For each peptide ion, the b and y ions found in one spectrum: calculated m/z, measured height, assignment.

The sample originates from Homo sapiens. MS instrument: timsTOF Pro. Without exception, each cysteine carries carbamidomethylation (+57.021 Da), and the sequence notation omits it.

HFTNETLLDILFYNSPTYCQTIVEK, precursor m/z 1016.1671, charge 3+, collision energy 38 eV
MZ = 375.224; intensity = 67; ann = y3
MZ = 488.308; intensity = 75; ann = y4
MZ = 536.259; intensity = 41; ann = b9++
MZ = 589.356; intensity = 100; ann = y5
MZ = 592.801; intensity = 74; ann = b10++
MZ = 619.808; intensity = 64; ann = y10++
MZ = 663.324; intensity = 18; ann = y11++
MZ = 722.877; intensity = 47; ann = b12++
MZ = 730.315; intensity = 36; ann = b6
MZ = 804.409; intensity = 66; ann = b13++
MZ = 843.400; intensity = 59; ann = b7
MZ = 875.411; intensity = 52; ann = y14++
MZ = 904.946; intensity = 31; ann = b15++
MZ = 956.484; intensity = 33; ann = b8
MZ = 1040.508; intensity = 36; ann = y8
MZ = 1071.510; intensity = 33; ann = b9
MZ = 1184.595; intensity = 63; ann = b10
MZ = 1238.609; intensity = 16; ann = y10
MZ = 1439.683; intensity = 41; ann = y12
MZ = 1444.747; intensity = 21; ann = b12
MZ = 1602.747; intensity = 26; ann = y13

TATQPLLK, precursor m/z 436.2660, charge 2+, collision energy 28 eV
MZ = 260.197; intensity = 32; ann = y2
MZ = 274.140; intensity = 37; ann = b3
MZ = 373.281; intensity = 65; ann = y3
MZ = 470.334; intensity = 100; ann = y4
MZ = 499.251; intensity = 43; ann = b5
MZ = 598.392; intensity = 30; ann = y5
MZ = 612.335; intensity = 33; ann = b6
MZ = 699.440; intensity = 47; ann = y6
MZ = 725.419; intensity = 32; ann = b7
MZ = 770.477; intensity = 57; ann = y7

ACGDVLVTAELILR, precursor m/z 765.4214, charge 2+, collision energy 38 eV
MZ = 404.123; intensity = 100; ann = b4
MZ = 503.192; intensity = 36; ann = b5
MZ = 514.371; intensity = 66; ann = y4
MZ = 616.276; intensity = 35; ann = b6
MZ = 643.414; intensity = 31; ann = y5
MZ = 714.451; intensity = 69; ann = y6
MZ = 815.499; intensity = 91; ann = y7
MZ = 914.567; intensity = 40; ann = y8
MZ = 1027.651; intensity = 94; ann = y9
MZ = 1126.719; intensity = 51; ann = y10
MZ = 1298.768; intensity = 31; ann = y12